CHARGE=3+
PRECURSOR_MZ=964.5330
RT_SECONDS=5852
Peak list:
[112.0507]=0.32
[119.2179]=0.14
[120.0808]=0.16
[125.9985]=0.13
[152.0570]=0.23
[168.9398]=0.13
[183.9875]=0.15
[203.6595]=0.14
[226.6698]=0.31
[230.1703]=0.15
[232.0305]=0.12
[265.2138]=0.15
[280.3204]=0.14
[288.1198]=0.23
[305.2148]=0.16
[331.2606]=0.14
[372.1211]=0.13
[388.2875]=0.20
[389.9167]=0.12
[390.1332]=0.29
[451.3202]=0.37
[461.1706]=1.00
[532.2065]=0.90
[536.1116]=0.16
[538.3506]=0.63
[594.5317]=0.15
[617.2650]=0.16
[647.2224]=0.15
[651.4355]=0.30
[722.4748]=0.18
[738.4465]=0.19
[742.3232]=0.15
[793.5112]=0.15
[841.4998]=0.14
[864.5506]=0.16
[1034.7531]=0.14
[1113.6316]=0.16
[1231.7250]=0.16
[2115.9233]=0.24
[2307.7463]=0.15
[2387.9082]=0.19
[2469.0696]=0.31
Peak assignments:
451.3202 → y1
538.3506 → y2
651.4355 → y3
722.4748 → y4
793.5112 → y5
864.5506 → y6
390.1332 → b3
461.1706 → b4
532.2065 → b5
372.1211 → b3-H2O
288.1198 → internal-TDA
738.4465 → internal-SFAK[+304.2071]
120.0808 → F immonium
305.2148 → whole tag
Putative IDs:
1) [+42.0106]-MTDAAVSFAK[+304.2071]DFLAGGVAAAISK[+304.2071] - very likely
Modifications: acetylation on the N-terminus, a TMTpro tag on K10 and a TMTpro tag on K23
Formula: C118[13C]14H213N27[15N]4O38S
Calculated monoisotopic mass: 2890.5760 Da
Precursor error: +0.4 ppm
Taxon: Homo sapiens

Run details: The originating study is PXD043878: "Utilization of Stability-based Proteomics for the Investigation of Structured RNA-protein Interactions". The material is from Homo sapiens. Sample details: strain: LNCaP; material: nuclear lysate. Proteins were digested with trypsin. The fragmentation method was HCD, and the measurements were made on Orbitrap Exploris 480.